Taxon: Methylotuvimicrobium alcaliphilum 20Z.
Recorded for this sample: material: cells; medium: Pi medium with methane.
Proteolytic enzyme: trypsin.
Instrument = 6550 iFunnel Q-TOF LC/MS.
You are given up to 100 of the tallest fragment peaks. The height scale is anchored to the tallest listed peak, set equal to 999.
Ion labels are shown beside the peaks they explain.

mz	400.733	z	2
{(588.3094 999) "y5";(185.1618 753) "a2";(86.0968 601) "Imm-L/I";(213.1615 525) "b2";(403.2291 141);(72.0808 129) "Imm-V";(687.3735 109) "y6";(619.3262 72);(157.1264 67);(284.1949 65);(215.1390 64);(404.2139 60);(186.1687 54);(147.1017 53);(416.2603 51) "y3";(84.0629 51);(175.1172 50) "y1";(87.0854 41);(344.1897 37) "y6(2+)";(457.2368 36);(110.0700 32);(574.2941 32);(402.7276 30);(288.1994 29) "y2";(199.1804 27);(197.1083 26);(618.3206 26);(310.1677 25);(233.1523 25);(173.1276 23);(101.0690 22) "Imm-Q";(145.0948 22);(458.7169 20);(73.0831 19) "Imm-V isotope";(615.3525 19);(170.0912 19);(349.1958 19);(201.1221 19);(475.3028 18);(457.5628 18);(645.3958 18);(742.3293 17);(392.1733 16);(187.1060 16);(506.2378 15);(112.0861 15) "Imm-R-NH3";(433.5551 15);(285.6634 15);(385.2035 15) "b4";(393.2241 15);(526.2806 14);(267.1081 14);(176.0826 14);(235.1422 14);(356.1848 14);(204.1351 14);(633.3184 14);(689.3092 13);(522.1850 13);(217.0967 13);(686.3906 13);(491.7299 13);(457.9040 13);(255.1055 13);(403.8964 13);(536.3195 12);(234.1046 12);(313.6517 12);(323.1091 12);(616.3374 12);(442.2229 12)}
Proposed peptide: LVGDQIR (fairly confident)
Mods: none; Formula: C34H61N11O11; Monoisotopic mass: 799.4552 Da; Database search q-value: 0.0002; Observed mass: 799.451 Da; Order not fixed by the main ion series: G3-D4